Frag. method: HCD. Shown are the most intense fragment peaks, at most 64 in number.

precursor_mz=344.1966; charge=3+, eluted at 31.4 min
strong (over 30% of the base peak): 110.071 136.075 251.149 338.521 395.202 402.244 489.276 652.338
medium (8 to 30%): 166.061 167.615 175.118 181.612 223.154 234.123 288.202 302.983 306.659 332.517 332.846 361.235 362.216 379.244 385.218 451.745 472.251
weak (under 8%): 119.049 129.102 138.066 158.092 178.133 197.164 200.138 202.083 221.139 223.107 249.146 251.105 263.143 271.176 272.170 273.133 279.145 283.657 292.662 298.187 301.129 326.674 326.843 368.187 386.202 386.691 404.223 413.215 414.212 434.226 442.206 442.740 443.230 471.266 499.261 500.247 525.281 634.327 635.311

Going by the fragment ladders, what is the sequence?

The precursor ion (m/z 344.1966, charge 3+) has a neutral mass of 1029.568 Da.

y series, reading in from the C-terminus, initial value water plus a proton (19.018):
y1 175.118: +156.100 = R
y2 288.202: +113.084 = L/I
y3 402.244: +114.042 = N
y4 489.276: +87.032 = S
y5 652.338: +163.062 = Y
Spacing between the final y ion and MH+: 378.24 = a gap that this step does not resolve

Together the steps give [378.24 Da]YSNLR, with each open stretch written as its mass. Mass does not tell L from I, so L stands for either.

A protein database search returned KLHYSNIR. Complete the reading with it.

378.24 = KLH (calculated 378.238)
The whole peptide comes to 1029.572 Da, against 1029.568 measured.

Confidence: secure
Annotated peaks: 110.071 is Imm-H, 136.075 is Imm-Y, 158.092 is y1-17, 175.118 is y1, 181.612 is b3-17^2, 202.083 is internal SN, 223.154 is internal LH-28, 251.149 is internal LH, 263.143 is b4-17^2, 271.176 is y2-17, 273.133 is internal HY-28, 288.202 is y2, 301.129 is internal HY, 306.659 is b5-17^2, 326.674 is y5^2, 338.521 is precursor-17^3, 361.235 is b3-18, 362.216 is b3-17, 379.244 is b3, 385.218 is y3-17, 386.691 is y6-17^2, 395.202 is y6^2, 402.244 is y3, 414.212 is internal LHY, 442.740 is y7-18^2, 443.230 is y7-17^2, 451.745 is y7^2, 471.266 is y4-18, 472.251 is y4-17, 489.276 is y4, 525.281 is b4-17, 634.327 is y5-18, 635.311 is y5-17, 652.338 is y5